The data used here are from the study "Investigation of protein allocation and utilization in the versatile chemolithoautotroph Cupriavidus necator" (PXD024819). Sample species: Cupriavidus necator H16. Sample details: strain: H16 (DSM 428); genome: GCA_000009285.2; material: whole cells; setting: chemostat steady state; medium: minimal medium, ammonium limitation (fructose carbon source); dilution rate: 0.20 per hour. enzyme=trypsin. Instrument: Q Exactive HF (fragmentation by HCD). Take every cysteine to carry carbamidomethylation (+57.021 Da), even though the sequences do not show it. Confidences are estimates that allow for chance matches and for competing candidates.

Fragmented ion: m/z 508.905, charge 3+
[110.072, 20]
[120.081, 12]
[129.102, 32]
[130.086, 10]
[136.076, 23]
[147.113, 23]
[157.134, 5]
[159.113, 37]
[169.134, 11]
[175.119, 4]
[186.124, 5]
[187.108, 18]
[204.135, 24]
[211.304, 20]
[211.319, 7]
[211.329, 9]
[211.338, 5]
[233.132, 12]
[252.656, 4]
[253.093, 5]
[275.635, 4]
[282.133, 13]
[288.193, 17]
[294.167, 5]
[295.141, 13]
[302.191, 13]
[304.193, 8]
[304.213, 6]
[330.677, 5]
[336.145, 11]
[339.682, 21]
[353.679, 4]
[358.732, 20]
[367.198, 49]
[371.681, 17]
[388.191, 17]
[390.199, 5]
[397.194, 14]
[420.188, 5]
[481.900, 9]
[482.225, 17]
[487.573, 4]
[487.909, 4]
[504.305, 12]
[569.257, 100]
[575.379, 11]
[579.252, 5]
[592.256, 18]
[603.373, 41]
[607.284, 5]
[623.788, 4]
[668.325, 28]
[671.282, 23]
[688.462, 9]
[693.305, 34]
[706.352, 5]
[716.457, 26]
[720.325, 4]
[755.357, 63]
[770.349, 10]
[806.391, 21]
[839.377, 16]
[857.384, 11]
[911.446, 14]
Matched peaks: 147.113: y1; 204.135: y2; 367.198: y3; 482.225: y4; 569.257: y5; 668.325: y6; 755.357: y7; 911.446: y9; 671.282: b6; 336.145: b6^2+; 770.349: b7; 857.384: b8; 129.102: y1-18; 130.086: y1-17; 186.124: y2-18; 187.108: y2-17; 623.788: y12-18^2+; 607.284: b6-64; 706.352: b7-64; 839.377: b8-18; 420.188: b8-18^2+; 233.132: a2; 487.573: precursor-64^3+; 253.093: internal DH; 110.072: imm. H; 136.076: imm. Y; 487.909: precursor-64^3+ isotope
Leading candidate: M(ox)IDHTGVSVSDYGK
Match probability: 99%
Elemental formula: C64H101N17O24S; Share of listed intensity explained: 53%; Bonds covered: 9 of 13; Organism: Cupriavidus necator; Order not fixed by the main ion series: M1-T5